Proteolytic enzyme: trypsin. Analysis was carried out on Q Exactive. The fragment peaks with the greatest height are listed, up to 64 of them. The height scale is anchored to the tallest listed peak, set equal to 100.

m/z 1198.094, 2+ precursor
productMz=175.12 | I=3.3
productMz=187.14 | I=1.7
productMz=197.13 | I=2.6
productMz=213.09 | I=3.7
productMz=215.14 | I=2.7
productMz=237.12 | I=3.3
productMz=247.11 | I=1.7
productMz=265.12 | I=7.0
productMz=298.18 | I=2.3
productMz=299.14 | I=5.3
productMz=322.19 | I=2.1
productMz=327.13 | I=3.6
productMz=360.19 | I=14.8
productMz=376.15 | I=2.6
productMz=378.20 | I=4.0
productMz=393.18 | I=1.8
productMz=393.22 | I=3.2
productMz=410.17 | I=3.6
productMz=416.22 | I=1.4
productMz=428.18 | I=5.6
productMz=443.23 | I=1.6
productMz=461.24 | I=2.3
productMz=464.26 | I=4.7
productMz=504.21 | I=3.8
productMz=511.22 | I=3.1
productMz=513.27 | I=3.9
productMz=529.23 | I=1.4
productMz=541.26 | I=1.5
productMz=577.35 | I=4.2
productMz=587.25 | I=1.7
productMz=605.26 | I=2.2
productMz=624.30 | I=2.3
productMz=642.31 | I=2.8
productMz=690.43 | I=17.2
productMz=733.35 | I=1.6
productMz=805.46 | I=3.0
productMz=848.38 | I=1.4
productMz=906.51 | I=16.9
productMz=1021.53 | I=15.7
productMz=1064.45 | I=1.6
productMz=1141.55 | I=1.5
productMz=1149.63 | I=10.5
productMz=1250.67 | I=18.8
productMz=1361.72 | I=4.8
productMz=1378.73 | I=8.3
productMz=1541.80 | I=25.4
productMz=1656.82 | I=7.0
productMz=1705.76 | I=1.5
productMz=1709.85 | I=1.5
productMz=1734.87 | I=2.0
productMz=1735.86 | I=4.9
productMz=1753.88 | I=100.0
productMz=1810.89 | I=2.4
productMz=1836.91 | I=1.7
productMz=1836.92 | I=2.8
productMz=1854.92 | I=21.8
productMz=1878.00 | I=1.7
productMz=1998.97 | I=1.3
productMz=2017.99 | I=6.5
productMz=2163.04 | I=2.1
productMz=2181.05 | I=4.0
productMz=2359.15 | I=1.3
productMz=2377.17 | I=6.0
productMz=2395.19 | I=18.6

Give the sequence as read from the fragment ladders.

The precursor appears at m/z 1198.094 with charge 2+; its neutral mass is 2394.173 Da.

We read the y series from the C-terminus, starting from water plus a proton (19.018):
y1 175.12: +156.10 = R
y2 322.19: +147.07 = F
y3 393.22: +71.03 = A
y4 464.26: +71.04 = A
y5 577.35: +113.09 = L/I
y6 690.43: +113.08 = L/I
y7 805.46: +115.03 = D
y8 906.51: +101.05 = T
y9 1021.53: +115.02 = D
y10 1149.63: +128.10 = K
y11 1250.67: +101.04 = T
y12 1378.73: +128.06 = Q
y13 1541.80: +163.07 = Y
y14 1656.82: +115.02 = D
y15 1753.88: +97.06 = P
y16 1854.92: +101.04 = T
y17 2017.99: +163.07 = Y
y18 2181.05: +163.06 = Y
What is left from the last y ion to MH+: 214.13 = maybe L/I + T; order not shown

b ions read from the N-terminal end; the starting point is a proton (1.007):
b2 215.14: +214.13 = maybe L/I + T; order not shown
b3 378.20: +163.06 = Y
b4 541.26: +163.06 = Y
b5 642.31: +101.05 = T
b ion 1705.76: +1063.45 = a stretch of undetermined residues

From these steps alone: {214.13}YYTPDYQTKDTDLLAAFR. L is written for L/I.

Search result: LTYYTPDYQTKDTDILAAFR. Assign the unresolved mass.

LT weighs 214.132, for the gap of 214.13.
The peptide's calculated mass is 2394.174 Da.

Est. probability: 0.99
Assigned peaks: y1 at 175.12 | a2 at 187.14 | b2-18 at 197.13 | internal PD at 213.09 | b2 at 215.14 | internal TY-28 at 237.12 | internal TY at 265.12 | internal YY-28 at 299.14 | y2 at 322.19 | internal YY at 327.13 | b3-18 at 360.19 | internal PDY at 376.15 | b3 at 378.20 | internal YQT at 393.18 | y3 at 393.22 | internal TYY-18 at 410.17 | internal TYY at 428.18 | y4 at 464.26 | internal PDYQ at 504.21 | a4 at 513.27 | internal TYYT at 529.23 | b4 at 541.26 | y5 at 577.35 | internal PDYQT at 605.26 | b5-18 at 624.30 | b5 at 642.31 | y6 at 690.43 | internal PDYQTK at 733.35 | y7 at 805.46 | y8 at 906.51 | y9 at 1021.53 | y19^2+ at 1141.55 | y10 at 1149.63 | y11 at 1250.67 | y12-17 at 1361.72 | y12 at 1378.73 | y13 at 1541.80 | y14 at 1656.82 | b14 at 1705.76 | y15-18 at 1735.86 | y15 at 1753.88 | y16-18 at 1836.92 | y16 at 1854.92 | y17 at 2017.99 | y18-18 at 2163.04 | y18 at 2181.05 | precursor at 2395.19